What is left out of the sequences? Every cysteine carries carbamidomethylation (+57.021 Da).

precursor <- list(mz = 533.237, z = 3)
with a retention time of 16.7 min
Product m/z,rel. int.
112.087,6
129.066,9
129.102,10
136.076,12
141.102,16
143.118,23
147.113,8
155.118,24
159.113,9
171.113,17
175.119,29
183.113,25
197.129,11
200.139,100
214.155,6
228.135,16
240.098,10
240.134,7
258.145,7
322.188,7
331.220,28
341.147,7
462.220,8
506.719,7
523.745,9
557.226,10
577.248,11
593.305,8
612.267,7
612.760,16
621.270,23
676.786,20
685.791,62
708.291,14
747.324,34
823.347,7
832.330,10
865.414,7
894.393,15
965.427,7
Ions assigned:
  175.119 y1 +R
  331.220 y2 +R
  506.719 y7++
  621.270 y9++ +QT
  685.791 y10++ +E
  228.135 b2 +NI
  832.330 y6-NH3
  612.267 y9-H2O++
  612.760 y9-NH3++
  676.786 y10-H2O++
  200.139 a2
  112.087 immonium R-NH3
  136.076 immonium Y
Likeliest peptide: NIEQTYCENDRR (fairly confident)
Elemental formula: C63H100N22O25S
Measured neutral mass: 1596.689 Da
Order not fixed by the main ion series: N1-I2, Q4-T5, Y6-D10

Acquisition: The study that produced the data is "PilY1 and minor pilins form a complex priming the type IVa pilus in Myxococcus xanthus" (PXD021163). This one is from Myxococcus xanthus DK 1622. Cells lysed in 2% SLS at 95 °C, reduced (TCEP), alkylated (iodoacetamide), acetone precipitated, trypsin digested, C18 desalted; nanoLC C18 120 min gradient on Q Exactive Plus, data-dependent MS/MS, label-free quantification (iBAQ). The sample: strain: DK1622 derivative. Digest: trypsin.